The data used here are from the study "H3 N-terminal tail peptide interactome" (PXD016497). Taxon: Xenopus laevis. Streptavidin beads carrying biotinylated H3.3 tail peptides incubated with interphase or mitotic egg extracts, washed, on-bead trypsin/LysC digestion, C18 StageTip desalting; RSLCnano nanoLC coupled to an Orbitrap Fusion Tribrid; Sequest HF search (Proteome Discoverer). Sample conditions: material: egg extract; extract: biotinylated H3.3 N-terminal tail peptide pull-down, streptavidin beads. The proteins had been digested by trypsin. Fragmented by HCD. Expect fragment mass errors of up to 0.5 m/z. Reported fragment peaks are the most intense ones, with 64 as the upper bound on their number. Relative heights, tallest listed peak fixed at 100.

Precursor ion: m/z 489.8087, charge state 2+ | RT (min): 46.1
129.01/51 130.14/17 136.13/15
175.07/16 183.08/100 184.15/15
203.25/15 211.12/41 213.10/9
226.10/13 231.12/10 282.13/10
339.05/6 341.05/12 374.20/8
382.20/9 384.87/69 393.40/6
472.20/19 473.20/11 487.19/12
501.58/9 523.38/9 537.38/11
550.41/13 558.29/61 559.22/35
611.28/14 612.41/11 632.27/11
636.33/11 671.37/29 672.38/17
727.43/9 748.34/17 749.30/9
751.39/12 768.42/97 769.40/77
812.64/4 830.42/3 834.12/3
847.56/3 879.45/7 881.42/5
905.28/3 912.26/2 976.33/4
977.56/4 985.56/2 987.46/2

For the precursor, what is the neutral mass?
It comes to 977.603 Da, via (m/z − 1.00728) × 2.

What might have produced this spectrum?
PLPLALQAR [almost certain, 99%]

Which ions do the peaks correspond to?
175.07: y1
374.20: y3
487.19: y4
558.29: y5
671.37: y6
768.42: y7
384.87: y7++
881.42: y8
211.12: b2
751.39: y7-NH3
183.08: a2

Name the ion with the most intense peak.
The identity of the m/z 183.08 peak is a2: the first 2 residues (PL), charge 1+, minus CO.

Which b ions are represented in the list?
b2.

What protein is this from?
Polyglutamine-binding protein 1 (XELAEV_18038124mg, A0A974H6N4), residues 54 to 62; it is shared, with other genes numbering 3.

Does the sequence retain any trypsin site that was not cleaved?
No missed cleavages.